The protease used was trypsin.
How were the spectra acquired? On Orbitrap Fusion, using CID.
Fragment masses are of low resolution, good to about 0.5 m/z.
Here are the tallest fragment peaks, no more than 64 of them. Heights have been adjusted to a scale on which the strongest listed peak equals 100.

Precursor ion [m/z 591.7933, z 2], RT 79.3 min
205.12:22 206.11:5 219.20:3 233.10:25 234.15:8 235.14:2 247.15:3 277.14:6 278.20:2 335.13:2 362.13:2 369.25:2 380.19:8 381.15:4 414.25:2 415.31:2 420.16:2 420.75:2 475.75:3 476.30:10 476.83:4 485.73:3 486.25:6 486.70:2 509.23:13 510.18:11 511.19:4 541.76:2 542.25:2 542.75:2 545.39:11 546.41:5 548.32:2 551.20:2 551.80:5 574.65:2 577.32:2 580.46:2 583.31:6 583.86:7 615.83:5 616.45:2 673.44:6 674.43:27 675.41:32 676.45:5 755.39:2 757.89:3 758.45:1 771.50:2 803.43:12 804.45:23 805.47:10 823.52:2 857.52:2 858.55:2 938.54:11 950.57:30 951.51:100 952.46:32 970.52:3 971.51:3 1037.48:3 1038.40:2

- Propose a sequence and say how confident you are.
  TMFEPYGPIK, probability 99%

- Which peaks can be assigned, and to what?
  414.25,y4
674.43,y6
803.43,y7
950.57,y8
475.75,y8²⁺
233.10,b2
380.19,b3
509.23,b4
362.13,b3-H2O
205.12,a2

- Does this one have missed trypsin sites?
  Missed cleavages: none.

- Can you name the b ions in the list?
  b2, b3 and b4.

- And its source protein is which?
  Polyadenylate-binding protein (AB1Y20_007523, A0AB34IY51), residues 207 to 216.